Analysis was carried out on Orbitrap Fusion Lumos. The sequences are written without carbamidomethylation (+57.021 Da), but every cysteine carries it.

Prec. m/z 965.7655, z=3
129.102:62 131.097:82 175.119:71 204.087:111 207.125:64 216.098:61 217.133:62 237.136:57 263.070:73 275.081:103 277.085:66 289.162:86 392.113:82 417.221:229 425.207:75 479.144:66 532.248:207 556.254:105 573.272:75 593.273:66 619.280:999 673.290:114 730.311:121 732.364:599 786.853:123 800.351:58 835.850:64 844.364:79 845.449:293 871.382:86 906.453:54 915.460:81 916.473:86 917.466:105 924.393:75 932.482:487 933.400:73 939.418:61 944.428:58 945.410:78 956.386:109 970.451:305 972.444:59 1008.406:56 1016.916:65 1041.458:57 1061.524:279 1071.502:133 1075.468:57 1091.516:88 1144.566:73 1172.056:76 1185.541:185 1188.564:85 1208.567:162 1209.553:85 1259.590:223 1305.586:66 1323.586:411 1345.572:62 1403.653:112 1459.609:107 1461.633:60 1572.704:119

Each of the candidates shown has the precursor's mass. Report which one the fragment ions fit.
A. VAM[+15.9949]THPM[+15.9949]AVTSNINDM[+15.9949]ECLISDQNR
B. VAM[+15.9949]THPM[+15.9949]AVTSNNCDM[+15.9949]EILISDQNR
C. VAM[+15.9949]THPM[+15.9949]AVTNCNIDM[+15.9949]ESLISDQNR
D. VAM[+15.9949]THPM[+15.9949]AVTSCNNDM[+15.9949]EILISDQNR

Choose C, VAM[+15.9949]THPM[+15.9949]AVTNCNIDM[+15.9949]ESLISDQNR. Totals of matched b and y ions: 12 for A, 12 for B, 25 for C and 12 for D.

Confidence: secure
Labelled peaks: y1 (175.119) | y2 (289.162) | y3 (417.221) | y4 (532.248) | y5 (619.280) | y6 (732.364) | y7 (845.449) | y8 (932.482) | y9 (1061.524) | y10 (1208.567) | y11 (1323.586) | b5 (556.254) | b7 (800.351) | b8 (871.382) | b9 (970.451) | b10 (1071.502) | b11 (1185.541) | b11^2 (593.273) | b12 (1345.572) | b12^2 (673.290) | b13 (1459.609) | b13^2 (730.311) | b14 (1572.704) | b14^2 (786.853) | b15^2 (844.364) | y8-NH3 (915.460) | y10-CH4SO (1144.566) | y11-CH4SO (1259.590) | y11-H2O (1305.586) | b9-CH4SO (906.453) | b15-NH3^2 (835.850) | b18-H2O^2 (1016.916) | precursor-CH4SO^3 (944.428) | int TN (216.098) | int DM[+15.9949] (263.070) | int NC (275.081) | int M[+15.9949]E (277.085) | int DM[+15.9949]E (392.113) | int DM[+15.9949]ES (479.144) | y8-NH3 iso1 (916.473) | y10 iso1 (1209.553)